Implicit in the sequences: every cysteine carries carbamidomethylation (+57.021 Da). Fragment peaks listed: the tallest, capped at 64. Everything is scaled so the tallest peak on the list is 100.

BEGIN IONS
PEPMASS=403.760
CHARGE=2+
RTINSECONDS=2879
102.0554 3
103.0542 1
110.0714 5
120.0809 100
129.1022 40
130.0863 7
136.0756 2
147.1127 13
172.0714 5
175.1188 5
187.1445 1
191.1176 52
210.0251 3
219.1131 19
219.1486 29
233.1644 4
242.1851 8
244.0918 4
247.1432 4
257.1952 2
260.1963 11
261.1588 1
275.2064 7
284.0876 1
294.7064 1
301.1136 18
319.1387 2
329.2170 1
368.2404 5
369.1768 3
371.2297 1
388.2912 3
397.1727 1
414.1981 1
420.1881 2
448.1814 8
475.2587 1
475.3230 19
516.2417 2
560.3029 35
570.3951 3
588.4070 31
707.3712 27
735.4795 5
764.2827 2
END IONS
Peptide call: AFLSLKK
Probability: 0.99
Other possibilities: none
Mods: none; Chemical formula: C39H67N9O9; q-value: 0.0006; Order not fixed by the main ion series: none
Fragment matches:
m/z 120.0809: imm. F
m/z 129.1022: y1-H2O+
m/z 130.0863: y1-NH3+
m/z 147.1127: y1+
m/z 191.1176: a2+
m/z 219.1131: b2+
m/z 233.1644: internal FL-CO
m/z 242.1851: internal LK
m/z 257.1952: y2-H2O+
m/z 261.1588: internal FL
m/z 275.2064: y2+
m/z 294.7064: y5++
m/z 329.2170: internal SLK
m/z 368.2404: y6++
m/z 388.2912: y3+
m/z 475.3230: y4+
m/z 570.3951: y5-H2O+
m/z 588.4070: y5+
m/z 735.4795: y6+

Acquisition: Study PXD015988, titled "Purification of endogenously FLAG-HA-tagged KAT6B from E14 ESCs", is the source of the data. Taxon: Mus musculus. Conditions of this sample: strain: E14 embryonic stem cells; material: nuclear extract; genotype: endogenous N-terminal FLAG-HA-tagged Kat6b; treatment: FLAG affinity purification, bait KAT6B; extract: anti-FLAG pull-down eluate, in-gel trypsin digest. Proteolysis: trypsin. Mass spectrometer: Orbitrap Fusion Lumos. Fragmentation method: HCD.